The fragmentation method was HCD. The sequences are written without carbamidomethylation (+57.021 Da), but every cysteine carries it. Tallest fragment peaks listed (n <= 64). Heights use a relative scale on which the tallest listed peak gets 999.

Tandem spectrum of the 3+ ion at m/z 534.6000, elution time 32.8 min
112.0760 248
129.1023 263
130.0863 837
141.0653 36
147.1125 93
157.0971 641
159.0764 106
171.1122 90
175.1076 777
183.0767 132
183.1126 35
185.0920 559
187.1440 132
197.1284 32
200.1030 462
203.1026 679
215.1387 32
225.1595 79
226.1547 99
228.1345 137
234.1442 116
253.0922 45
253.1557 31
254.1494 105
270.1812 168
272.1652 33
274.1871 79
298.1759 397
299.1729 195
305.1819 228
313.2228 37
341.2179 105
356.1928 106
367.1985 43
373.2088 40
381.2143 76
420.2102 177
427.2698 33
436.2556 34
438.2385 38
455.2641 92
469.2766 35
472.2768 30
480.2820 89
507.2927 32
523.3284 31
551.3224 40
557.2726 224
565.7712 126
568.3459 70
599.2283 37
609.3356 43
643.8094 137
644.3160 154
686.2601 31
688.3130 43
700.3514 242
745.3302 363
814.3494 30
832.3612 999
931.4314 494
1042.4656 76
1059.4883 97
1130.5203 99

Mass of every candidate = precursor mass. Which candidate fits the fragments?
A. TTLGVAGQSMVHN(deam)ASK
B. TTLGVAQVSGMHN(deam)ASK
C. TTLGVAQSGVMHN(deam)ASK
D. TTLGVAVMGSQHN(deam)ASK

B
b and y ions with a match: 13 for A, 17 for B, 15 for C and 13 for D.

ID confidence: high, 99%
Interpreted peaks: 832.3612 [y8], 130.0863 [y1-NH3], 175.1076 [a2], 203.1026 [b2], 157.0971 [internal-GV], 185.0920 [b2-H2O], 931.4314 [y9], 200.1030 [internal-AQ], 298.1759 [b3-H2O], 745.3302 [y7], 129.1023 [y1-H2O], 700.3514 [y14²⁺], 305.1819 [y3], 557.2726 [y5], 299.1729 [internal-VAQ], 420.2102 [y4], 270.1812 [internal-LGV], 644.3160 [y13²⁺+i], 228.1345 [internal-QV], 643.8094 [y13²⁺], 187.1440 [internal-TL-CO], 565.7712 [y11²⁺], 234.1442 [y2], 159.0764 [internal-AS], 356.1928 [internal-GVAQ], 341.2179 [internal-LGVA], 1130.5203 [y11], 1059.4883 [y10], 147.1125 [y1], 171.1122 [internal-LG], 1042.4656 [y10-NH3], 253.0922 [internal-HN(deam)], 688.3130 [y6], 373.2088 [b4], 141.0653 [internal-AS-H2O], 197.1284 [internal-TL-H2O], 215.1387 [internal-TL], 814.3494 [y8-H2O], 472.2768 [b5]